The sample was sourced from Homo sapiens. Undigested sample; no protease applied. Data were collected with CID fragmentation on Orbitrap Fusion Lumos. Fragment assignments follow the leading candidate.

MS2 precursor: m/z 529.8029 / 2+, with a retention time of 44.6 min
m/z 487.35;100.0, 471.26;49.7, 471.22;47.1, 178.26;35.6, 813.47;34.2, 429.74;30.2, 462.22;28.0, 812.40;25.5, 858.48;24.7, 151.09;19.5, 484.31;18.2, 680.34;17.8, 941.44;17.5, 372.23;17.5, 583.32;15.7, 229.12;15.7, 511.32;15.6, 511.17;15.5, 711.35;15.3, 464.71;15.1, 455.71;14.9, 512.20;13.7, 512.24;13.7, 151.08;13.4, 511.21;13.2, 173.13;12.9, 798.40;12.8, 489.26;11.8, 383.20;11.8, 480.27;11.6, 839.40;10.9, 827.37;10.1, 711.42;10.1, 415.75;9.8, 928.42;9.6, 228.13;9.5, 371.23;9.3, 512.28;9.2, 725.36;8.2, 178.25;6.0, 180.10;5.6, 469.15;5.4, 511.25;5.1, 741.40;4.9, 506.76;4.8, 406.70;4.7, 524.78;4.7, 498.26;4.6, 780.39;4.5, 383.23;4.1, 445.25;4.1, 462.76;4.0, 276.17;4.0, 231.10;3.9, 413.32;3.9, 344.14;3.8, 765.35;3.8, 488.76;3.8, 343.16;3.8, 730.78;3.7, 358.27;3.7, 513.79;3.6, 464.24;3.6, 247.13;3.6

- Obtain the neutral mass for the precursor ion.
  1057.591 Da, calculated as (m/z − 1.00728) × 2.

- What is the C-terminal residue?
  Valine [V].

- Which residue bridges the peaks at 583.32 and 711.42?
  A residue mass of 128.09, that of lysine (K), matches the observed gap of 128.10.

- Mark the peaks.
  {"y3 +HQV": 383.20, "y5 +SL": 583.32, "y6 +K": 711.42, "y7 +F": 858.48, "y7^2": 429.74, "b7": 813.47, "b8^2 +Q": 471.26, "y2-H2O": 228.13, "y2-NH3": 229.12, "a2": 173.13}

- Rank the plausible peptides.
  {"SIFKSLHQV": "99%"}
Probable second peptide in the scan: LM[+15.9949]VDHVTEV (2+, m/z 529.76): y2 247.13, b6 711.35, y7 798.40, b7 812.40, b8 941.44